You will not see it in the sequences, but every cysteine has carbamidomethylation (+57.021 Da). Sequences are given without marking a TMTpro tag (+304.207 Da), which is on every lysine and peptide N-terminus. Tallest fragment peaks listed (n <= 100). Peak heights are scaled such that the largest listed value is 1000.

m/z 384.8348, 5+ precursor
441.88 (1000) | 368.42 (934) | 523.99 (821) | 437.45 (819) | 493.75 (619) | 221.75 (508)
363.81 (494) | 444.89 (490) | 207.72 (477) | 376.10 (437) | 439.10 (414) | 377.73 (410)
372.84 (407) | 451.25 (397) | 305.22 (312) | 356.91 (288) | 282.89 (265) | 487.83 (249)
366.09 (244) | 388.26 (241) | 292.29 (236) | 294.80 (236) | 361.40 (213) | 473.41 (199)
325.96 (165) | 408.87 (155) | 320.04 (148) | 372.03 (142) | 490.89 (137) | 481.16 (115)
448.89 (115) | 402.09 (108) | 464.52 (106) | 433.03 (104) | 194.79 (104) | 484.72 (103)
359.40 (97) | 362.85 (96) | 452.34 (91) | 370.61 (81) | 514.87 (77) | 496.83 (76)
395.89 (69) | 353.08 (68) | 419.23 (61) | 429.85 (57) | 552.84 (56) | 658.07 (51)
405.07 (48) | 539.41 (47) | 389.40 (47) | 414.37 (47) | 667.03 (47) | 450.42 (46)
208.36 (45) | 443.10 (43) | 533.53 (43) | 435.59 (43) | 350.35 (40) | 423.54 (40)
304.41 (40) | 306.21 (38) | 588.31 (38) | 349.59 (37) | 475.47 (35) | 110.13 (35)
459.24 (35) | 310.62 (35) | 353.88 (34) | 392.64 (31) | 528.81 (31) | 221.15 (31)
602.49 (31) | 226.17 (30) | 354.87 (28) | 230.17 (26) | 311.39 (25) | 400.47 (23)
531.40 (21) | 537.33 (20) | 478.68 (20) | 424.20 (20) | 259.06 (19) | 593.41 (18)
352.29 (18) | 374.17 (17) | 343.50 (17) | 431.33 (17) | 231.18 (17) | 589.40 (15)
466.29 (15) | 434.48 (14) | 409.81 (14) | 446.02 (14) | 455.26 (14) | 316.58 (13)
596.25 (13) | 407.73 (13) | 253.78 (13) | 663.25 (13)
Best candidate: HKTEVEHK
Estimated probability: 0.95
Alternative assignments: none
PTMs: only the fixed ones; Theoretical neutral mass: 1919.1410 Da; Cleavages seen: 7 of 7; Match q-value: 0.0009; Species: Homo sapiens; Order not fixed by the main ion series: none
Annotated peaks: 451.25 -> y1 +K; 588.31 -> y2 +H; 294.80 -> y2++; 359.40 -> y3++ +E; 408.87 -> y4++ +V; 473.41 -> y5++ +E; 523.99 -> y6++ +T; 493.75 -> y7+++ +K; 221.75 -> b1++ +H; 402.09 -> b5+++; 490.89 -> b7+++ +EH; 110.13 -> imm. H; 452.34 -> y1 M+1; 589.40 -> y2 M+1

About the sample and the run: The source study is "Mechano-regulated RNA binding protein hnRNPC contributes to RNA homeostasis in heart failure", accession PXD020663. Organism(s): Homo sapiens. The peptides result from digestion with trypsin. Note that the data were acquired on Orbitrap Fusion Lumos with CID fragmentation. Fragments were measured at unit resolution, so match them within 0.5 m/z.